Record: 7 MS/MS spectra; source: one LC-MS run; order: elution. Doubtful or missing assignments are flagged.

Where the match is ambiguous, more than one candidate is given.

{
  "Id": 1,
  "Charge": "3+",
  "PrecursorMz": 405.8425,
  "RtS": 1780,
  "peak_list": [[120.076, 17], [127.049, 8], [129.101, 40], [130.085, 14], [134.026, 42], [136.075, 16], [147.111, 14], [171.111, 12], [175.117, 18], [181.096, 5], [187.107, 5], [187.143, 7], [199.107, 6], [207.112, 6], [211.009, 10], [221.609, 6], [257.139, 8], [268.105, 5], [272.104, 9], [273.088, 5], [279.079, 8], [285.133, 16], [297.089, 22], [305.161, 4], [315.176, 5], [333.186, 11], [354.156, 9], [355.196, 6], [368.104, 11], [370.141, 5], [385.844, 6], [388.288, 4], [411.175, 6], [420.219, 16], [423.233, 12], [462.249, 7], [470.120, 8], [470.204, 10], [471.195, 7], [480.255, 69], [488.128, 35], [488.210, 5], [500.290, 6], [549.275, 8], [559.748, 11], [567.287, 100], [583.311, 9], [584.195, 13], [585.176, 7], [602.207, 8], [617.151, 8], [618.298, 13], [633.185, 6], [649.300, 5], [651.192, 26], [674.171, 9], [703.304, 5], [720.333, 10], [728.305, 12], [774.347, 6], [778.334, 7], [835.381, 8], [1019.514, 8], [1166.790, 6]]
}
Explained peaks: 134.026 (a1); 272.104 (b2-H2O); 273.088 (b2-NH3); 305.161 (y2-NH3); 315.176 (int. GTR); 370.141 (b3-NH3); 423.233 (y3); 462.249 (y4-H2O); 470.204 (b4-H2O); 480.255 (y4); 488.210 (b4); 549.275 (y5-H2O); 567.287 (y5); 728.305 (y6)
Match: C[+58.0055]KPTC[+58.0055]SGTRF
Confidence: 85%

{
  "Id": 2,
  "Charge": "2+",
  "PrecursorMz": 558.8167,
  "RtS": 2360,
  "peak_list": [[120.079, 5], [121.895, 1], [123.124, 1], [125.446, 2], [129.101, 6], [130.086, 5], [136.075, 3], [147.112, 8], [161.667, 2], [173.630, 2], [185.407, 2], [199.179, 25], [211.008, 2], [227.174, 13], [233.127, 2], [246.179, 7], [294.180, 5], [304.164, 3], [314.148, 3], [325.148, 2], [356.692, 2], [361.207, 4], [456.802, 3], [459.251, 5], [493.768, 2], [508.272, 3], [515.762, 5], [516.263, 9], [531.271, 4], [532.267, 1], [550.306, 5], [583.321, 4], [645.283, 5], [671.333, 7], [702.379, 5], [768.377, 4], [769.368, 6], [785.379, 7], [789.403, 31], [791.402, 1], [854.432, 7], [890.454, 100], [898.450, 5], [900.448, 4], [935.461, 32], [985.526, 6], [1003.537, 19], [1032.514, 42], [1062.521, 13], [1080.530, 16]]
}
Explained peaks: 129.101 (y1-H2O); 130.086 (y1-NH3); 147.112 (y1); 199.179 (a2); 227.174 (b2); 246.179 (y2); 361.207 (y3); 550.306 (precursor-NH3(2+)); 702.379 (y6); 789.403 (y7); 854.432 (b8-NH3); 890.454 (y8); 985.526 (y9-H2O); 1003.537 (y9)
Match: ILTSNNIDVK
Confidence: 99%
Monoisotopic mass: 1115.6186 Da | Intensity explained: 53% | Cleavages seen: 7 of 9

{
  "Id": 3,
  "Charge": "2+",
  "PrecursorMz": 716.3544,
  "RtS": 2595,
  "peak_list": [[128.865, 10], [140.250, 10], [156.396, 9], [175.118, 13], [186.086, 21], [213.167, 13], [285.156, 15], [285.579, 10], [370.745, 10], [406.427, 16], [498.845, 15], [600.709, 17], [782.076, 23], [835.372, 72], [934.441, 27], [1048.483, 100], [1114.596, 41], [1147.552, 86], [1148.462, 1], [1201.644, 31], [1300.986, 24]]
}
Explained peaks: 175.118 (y1); 186.086 (b2); 285.156 (b3); 835.372 (y7); 934.441 (y8); 1048.483 (y9); 1147.552 (y10)
Match: ANVVNVC[+58.0055]GNQSIR
Confidence: 90%

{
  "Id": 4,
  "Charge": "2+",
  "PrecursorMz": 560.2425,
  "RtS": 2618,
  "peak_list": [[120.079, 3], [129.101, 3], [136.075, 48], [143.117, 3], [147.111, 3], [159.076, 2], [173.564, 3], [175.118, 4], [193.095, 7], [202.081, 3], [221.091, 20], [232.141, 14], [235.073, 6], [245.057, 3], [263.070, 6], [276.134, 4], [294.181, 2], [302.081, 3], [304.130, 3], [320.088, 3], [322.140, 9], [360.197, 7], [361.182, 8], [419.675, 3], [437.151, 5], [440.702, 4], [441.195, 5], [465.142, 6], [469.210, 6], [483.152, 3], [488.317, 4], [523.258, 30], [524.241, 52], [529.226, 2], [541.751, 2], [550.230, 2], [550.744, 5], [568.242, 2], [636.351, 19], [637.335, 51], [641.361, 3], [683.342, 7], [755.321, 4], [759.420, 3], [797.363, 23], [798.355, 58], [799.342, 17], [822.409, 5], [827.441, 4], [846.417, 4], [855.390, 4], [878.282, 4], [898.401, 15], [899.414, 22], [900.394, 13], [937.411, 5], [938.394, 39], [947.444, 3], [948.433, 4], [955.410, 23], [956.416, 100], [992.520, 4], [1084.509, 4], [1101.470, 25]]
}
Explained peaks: 136.075 (immonium Y); 159.076 (int. GT); 175.118 (y1); 193.095 (a2); 221.091 (b2); 232.141 (y2); 235.073 (int. TC[+58.0055]-CO); 245.057 (int. TC[+58.0055]-H2O); 263.070 (int. TC[+58.0055]); 302.081 (int. GTC[+58.0055]-H2O); 304.130 (b3-H2O); 320.088 (int. GTC[+58.0055]); 322.140 (b3); 361.182 (y3); 441.195 (y7-H2O(2+)); 465.142 (b4-H2O); 483.152 (b4); 524.241 (y4); 637.335 (y5); 798.355 (y6); 938.394 (y8-H2O); 956.416 (y8)
Match: YGTC[+58.0055]IYQ[+0.9840]GR
Confidence: 90%

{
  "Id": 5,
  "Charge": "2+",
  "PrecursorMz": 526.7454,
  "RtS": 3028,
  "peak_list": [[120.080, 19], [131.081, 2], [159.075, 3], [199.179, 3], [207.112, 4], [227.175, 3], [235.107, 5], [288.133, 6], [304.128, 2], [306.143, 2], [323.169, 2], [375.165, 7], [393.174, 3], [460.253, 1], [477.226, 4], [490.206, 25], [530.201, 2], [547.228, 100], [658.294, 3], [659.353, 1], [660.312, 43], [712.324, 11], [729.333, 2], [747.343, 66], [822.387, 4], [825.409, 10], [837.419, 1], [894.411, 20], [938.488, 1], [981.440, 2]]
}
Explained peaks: 120.080 (immonium F); 131.081 (a2); 159.075 (b2); 207.112 (int. SF-CO); 235.107 (int. SF); 288.133 (b3-H2O); 306.143 (b3); 375.165 (b4-H2O); 393.174 (b4); 490.206 (y4); 530.201 (y5-NH3); 547.228 (y5); 660.312 (y6); 729.333 (y7-H2O); 747.343 (y7); 894.411 (y8); 981.440 (y9)
Match: ASFSLGPC[+58.0055]GR
Confidence: 90%

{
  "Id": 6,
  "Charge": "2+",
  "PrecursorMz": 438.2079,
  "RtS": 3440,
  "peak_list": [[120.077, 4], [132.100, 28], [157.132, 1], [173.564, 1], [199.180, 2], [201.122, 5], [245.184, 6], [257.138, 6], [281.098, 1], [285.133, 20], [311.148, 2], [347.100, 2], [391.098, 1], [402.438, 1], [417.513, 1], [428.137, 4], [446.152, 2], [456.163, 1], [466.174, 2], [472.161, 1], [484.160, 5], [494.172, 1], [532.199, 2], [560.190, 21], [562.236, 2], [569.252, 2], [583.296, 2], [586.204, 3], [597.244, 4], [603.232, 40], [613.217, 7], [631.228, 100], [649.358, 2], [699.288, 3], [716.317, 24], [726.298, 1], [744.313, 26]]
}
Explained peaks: 132.100 (y1); 245.184 (y2); 257.138 (a2); 285.133 (b2); 347.100 (int. C[+58.0055]GGA); 428.137 (b3-H2O); 446.152 (b3); 532.199 (a5); 560.190 (b5); 603.232 (a6); 613.217 (b6-H2O); 631.228 (b6); 716.317 (a7); 726.298 (b7-H2O); 744.313 (b7)
Match: HFC[+58.0055]GGALI
Confidence: 80%

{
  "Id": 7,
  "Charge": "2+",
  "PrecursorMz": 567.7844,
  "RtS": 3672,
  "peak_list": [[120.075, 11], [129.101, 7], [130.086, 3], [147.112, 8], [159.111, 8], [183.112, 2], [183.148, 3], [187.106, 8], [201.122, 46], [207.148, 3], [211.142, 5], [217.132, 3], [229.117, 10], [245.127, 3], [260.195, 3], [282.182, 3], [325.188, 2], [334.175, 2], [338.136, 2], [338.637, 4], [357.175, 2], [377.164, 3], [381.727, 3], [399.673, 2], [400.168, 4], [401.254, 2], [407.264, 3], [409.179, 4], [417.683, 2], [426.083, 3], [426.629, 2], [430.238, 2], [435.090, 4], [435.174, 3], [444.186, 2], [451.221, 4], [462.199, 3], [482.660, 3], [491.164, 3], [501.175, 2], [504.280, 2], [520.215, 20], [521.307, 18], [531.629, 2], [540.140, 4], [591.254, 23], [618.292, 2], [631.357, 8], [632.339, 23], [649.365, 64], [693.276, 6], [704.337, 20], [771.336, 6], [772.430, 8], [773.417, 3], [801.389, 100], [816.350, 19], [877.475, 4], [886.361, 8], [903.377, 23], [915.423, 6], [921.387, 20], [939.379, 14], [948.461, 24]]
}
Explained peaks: 159.111 (a2); 187.106 (b2); 282.182 (int. PLA); 334.175 (b3); 520.215 (y4); 591.254 (y5); 704.337 (y6); 801.389 (y7); 948.461 (y8)
Match: SVFPLAPC[+58.0055]SR
Confidence: 80%

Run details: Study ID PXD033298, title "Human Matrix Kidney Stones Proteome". The sample was prepared from Homo sapiens. Stones ground on dry ice, extracted in guanidine HCl/EDTA, FASP with trypsin digestion, C18 and SDB-RPS StageTip cleanup; nanoLC-MS/MS on Orbitrap Fusion, EasySpray C18, positive mode DDA top 20 HCD. Conditions of this sample: material: kidney matrix stone; clinical group: nephrolithiasis; extract: guanidine HCl/EDTA protein extract, tryptic digest. Peptides were produced with trypsin as the protease. MS instrument: Orbitrap Fusion.